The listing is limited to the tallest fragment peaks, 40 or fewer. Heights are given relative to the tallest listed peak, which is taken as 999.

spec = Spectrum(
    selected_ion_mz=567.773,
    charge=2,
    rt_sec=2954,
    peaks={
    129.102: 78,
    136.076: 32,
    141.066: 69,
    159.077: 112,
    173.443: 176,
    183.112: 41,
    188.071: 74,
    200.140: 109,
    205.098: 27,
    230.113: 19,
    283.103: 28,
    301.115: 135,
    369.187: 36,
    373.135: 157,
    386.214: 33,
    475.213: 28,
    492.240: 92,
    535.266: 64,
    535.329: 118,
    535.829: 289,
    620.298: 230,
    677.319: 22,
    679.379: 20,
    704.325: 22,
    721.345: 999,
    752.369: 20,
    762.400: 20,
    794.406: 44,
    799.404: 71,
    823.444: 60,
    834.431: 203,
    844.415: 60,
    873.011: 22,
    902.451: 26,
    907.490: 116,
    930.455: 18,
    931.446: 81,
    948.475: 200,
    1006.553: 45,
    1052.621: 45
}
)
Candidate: GENITQRMW - confident
Modified residues: none; Chemical formula: C48H75N15O15S; Calculated mass: 1133.5288 Da; Backbone bonds with an ion: 7 of 8; Protein match: Atrial natriuretic peptide receptor 1 (NPR1, P16066); Protein's organism: Homo sapiens; Precursor neutral mass: 1133.531 Da; Residues the ladder does not order: G1-E2
Ion assignments:
721.345,y(5)
620.298,y(4)
834.431,y(6)
948.475,y(7)
301.115,b(3)
159.077,a(2)
492.240,y(3)
931.446,y(7)-NH3
799.404,b(7)
386.214,int. TQR
283.103,b(3)-H2O
475.213,y(3)-NH3
205.098,y(1)
902.451,a(8)
704.325,y(5)-NH3
230.113,int. TQ
930.455,b(8)

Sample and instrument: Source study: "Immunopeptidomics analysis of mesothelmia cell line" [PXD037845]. Sample from Homo sapiens. The workflow contained no protease digestion step. Instrument: Orbitrap Fusion.